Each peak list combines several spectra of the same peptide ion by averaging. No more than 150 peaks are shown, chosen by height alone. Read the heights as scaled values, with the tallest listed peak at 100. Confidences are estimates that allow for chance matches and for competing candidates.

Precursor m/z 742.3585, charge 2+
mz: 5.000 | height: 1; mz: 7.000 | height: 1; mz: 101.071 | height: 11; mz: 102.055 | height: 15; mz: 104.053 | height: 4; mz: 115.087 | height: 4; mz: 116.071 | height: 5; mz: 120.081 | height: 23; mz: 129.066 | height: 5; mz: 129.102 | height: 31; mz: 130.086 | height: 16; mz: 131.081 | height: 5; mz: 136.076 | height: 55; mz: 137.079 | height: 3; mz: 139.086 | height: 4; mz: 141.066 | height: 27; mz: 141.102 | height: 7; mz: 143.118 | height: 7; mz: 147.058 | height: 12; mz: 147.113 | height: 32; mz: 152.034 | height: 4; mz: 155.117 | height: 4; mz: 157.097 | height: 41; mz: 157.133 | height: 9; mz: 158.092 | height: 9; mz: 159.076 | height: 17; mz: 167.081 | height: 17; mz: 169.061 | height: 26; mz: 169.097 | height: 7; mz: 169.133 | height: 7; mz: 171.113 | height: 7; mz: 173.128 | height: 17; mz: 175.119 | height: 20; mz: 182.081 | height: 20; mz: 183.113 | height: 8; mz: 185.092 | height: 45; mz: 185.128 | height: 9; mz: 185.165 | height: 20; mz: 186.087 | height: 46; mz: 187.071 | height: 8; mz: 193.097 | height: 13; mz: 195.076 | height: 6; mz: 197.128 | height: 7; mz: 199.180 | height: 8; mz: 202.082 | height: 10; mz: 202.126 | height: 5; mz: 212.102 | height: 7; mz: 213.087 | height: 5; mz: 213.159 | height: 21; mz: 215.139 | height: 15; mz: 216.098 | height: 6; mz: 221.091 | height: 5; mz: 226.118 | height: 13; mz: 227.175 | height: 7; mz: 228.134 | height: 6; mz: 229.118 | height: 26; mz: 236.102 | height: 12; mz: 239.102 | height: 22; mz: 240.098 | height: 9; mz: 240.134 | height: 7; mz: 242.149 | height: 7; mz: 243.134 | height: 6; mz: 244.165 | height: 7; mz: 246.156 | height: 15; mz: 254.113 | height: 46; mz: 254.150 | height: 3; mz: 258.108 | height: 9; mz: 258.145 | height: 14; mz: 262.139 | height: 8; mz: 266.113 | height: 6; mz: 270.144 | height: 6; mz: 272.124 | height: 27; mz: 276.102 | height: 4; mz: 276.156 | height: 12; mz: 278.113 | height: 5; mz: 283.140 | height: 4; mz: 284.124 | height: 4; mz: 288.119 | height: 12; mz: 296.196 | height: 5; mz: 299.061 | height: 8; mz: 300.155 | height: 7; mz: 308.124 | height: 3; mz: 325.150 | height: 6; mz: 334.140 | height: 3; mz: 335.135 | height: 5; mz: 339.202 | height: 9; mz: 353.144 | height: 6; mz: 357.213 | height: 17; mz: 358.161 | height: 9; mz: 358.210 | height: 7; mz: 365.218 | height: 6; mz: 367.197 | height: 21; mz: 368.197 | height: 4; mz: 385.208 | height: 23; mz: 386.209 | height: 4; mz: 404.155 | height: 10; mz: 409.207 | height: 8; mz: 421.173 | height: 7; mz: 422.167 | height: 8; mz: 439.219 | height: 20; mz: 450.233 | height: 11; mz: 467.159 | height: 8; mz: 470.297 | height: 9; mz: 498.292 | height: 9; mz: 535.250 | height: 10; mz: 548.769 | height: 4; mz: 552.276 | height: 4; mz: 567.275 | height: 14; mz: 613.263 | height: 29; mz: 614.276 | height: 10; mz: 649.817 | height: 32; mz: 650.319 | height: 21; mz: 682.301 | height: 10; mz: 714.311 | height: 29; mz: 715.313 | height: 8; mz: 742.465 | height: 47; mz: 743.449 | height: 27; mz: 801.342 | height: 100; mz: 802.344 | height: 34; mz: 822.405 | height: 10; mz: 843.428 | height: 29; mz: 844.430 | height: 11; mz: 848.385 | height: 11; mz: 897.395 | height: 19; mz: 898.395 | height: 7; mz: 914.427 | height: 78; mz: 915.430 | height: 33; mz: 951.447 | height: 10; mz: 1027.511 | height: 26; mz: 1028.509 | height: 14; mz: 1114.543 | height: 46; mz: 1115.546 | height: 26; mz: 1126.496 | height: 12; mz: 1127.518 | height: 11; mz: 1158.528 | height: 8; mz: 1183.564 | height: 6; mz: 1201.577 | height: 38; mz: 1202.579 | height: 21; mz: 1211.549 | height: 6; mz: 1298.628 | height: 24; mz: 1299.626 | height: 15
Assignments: 102.055 [Imm-E], 129.102 [y1-H2O], 130.086 [y1-NH3], 136.076 [Imm-Y], 137.079 [Imm-Y M+1], 147.113 [y1], 158.092 [a2], 169.061 [b2-NH3], 186.087 [b2], 254.113 [int. PSS-H2O], 258.145 [y2-H2O], 266.113 [b3-NH3], 272.124 [int. PSS], 276.156 [y2], 283.140 [b3], 353.144 [b4-NH3], 385.208 [int. PSSL], 386.209 [int. PSSL M+1], 439.219 [y3], 467.159 [int. C(+71.04)YE], 498.292 [int. PSSLL], 548.769 [y9-H2O²⁺], 552.276 [b6-H2O], 613.263 [y4], 614.276 [y4 M+1], 649.817 [y11²⁺], 650.319 [y11²⁺ M+1], 714.311 [y5], 715.313 [y5 M+1], 801.342 [y6], 802.344 [y6 M+1], 897.395 [y7-NH3], 898.395 [y7-NH3 M+1], 914.427 [y7], 915.430 [y7 M+1], 1027.511 [y8], 1028.509 [y8 M+1], 1114.543 [y9], 1115.546 [y9 M+1], 1183.564 [y10-H2O], 1201.577 [y10], 1202.579 [y10 M+1], 1298.628 [y11], 1299.626 [y11 M+1]
Plausible peptides:
* ANPSSLLSTC(+71.04)YEK (99%)
PTMs: propionamide on C10
Elemental formula: C63H102N16O23S
Share of listed intensity explained: 50%
Bonds covered: 11 of 12
From protein: Dipeptide and tripeptide permease A (dtpA, P77304)
Position in protein: 131-143
Organism: Escherichia coli

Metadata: Source organism: Escherichia coli. Method used for fragmentation: HCD.